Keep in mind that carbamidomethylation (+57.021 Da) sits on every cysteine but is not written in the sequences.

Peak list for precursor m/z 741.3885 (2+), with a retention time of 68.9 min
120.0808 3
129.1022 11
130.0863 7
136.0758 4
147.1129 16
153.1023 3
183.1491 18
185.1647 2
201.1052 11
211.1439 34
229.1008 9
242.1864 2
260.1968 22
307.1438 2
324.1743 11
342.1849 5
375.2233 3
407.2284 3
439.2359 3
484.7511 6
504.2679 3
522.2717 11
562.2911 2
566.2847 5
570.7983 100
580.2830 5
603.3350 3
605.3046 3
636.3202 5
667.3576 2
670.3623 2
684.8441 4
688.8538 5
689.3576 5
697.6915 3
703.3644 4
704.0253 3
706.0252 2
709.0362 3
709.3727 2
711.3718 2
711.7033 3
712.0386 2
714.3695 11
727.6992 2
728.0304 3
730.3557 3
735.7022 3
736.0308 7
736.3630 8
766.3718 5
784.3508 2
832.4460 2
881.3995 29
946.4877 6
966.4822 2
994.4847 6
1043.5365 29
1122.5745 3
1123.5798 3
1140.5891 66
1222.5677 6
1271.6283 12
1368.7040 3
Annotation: 147.1129 = y1+; 260.1968 = y2+; 375.2233 = y3+; 504.2679 = y4+; 603.3350 = y5+; 832.4460 = y7+; 946.4877 = y8+; 1043.5365 = y9+; 522.2717 = y9++; 1140.5891 = y10+; 570.7983 = y10++; 1271.6283 = y11+; 636.3202 = y11++; 684.8441 = y12++; 211.1439 = b2+; 342.1849 = b3+; 439.2359 = b4+; 1222.5677 = b11+; 129.1022 = y1-H2O+; 130.0863 = y1-NH3+; 242.1864 = y2-H2O+; 714.3695 = y6-NH3+; 1122.5745 = y10-H2O+; 324.1743 = b3-H2O+; 183.1491 = a2+; 201.1052 = internal PM-CO; 229.1008 = internal PM; 1123.5798 = y10-H2O+ 13C
Suggested sequence: LPMPPNTQVEDLK
Posterior probability: 99%
Mass error: +1.9 ppm
Protein: Cyclin-dependent kinase 12 (LOC113492083, A0A7E5VA88)
Protein positions: 375-387
Measured neutral mass: 1480.762 Da

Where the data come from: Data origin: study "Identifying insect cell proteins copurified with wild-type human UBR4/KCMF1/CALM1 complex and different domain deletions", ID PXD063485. Origin (species): Trichoplusia ni. Recorded for this sample: strain: High Five cells; material: purified recombinant human UBR4/KCMF1/CALM1 complex with copurified insect proteins; extract: HisTrap affinity and size-exclusion purification. Proteins were cut into peptides with trypsin. The measurements used Orbitrap Exploris 480 as the mass spectrometer and HCD for fragmentation.